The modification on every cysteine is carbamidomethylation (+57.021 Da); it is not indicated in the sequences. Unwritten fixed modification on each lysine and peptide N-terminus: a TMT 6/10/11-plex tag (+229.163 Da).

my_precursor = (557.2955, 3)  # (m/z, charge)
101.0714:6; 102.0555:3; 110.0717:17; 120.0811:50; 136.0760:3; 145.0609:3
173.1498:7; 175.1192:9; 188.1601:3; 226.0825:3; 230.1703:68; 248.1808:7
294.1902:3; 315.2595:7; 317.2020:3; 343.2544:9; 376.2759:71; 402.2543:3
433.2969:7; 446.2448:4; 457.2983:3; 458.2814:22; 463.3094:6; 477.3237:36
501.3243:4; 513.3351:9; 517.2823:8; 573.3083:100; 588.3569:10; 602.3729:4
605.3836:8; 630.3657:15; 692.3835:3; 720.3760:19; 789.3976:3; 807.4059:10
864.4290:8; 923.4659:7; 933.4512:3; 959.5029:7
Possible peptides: {"LDDFSGSNQTK": "99%"}
Molecular formula: C66[13C]8H118N16[15N]2O25
Calculated mass: 1668.8725 Da
Mass error: -4.7 ppm
Matched intensity: 77%
Backbone bonds with an ion: 9 of 10
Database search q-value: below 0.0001
Source protein: Thioredoxin (txna, Q7ZUI4)
Protein positions: 88-98
Taxon: Danio rerio
Precursor neutral mass: 1668.865 Da
Order not shown by the fragments: S7-N8
Fragment ions:
101.0714:6 "imm(Q)"; 102.0555:3 "unknown"; 110.0717:17 "unknown"; 120.0811:50 "imm(F)"; 136.0760:3 "unknown"; 145.0609:3 "SG internal"
173.1498:7 "unknown"; 175.1192:9 "unknown"; 188.1601:3 "unknown"; 226.0825:3 "unknown"; 230.1703:68 "tag ion"; 248.1808:7 "unknown"
294.1902:3 "y3-H2O²⁺"; 315.2595:7 "a1"; 317.2020:3 "unknown"; 343.2544:9 "b1"; 376.2759:71 "y1"; 402.2543:3 "unknown"
433.2969:7 "unknown"; 446.2448:4 "unknown"; 457.2983:3 "unknown"; 458.2814:22 "b2"; 463.3094:6 "unknown"; 477.3237:36 "y2"
501.3243:4 "unknown"; 513.3351:9 "unknown"; 517.2823:8 "unknown"; 573.3083:100 "b3"; 588.3569:10 "y3-NH3"; 602.3729:4 "unknown"
605.3836:8 "y3"; 630.3657:15 "unknown"; 692.3835:3 "a4"; 720.3760:19 "b4"; 789.3976:3 "b5-H2O"; 807.4059:10 "b5"
864.4290:8 "b6"; 923.4659:7 "unknown"; 933.4512:3 "b7-H2O"; 959.5029:7 "unknown"

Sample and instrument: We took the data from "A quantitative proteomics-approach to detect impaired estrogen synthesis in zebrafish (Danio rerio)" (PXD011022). Organism: Danio rerio. Sample details: material: testis; time: 21 days exposure. Digest: trypsin. Source instrument: Q Exactive.